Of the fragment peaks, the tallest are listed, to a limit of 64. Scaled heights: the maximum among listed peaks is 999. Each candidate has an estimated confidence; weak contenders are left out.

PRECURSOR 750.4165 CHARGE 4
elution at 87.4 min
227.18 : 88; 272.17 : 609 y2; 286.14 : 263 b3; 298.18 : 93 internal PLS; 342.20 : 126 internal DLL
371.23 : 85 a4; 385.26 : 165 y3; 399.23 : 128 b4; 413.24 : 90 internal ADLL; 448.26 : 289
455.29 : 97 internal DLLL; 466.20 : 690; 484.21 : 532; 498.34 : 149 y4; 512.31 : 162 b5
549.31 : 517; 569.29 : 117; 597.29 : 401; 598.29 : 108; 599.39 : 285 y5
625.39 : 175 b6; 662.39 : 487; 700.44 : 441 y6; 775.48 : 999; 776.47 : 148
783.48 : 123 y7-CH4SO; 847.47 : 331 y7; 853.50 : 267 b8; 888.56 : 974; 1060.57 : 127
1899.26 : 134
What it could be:
  VADLLLLDVAPLSM[Oxidation]GLETAGGVM[Oxidation]TTLIPR (low)
  VADILLLDVAPLSM[Oxidation]GLETAGGVM[Oxidation]TTLIPR (low)
Leucine and isoleucine cannot be told apart here.
Measured neutral mass: 2997.637 Da

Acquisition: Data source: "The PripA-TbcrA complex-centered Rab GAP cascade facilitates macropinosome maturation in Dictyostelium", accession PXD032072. The sample comes from Dictyostelium discoideum. Protein digestion was performed with trypsin. Spectra were recorded on Q Exactive using HCD fragmentation.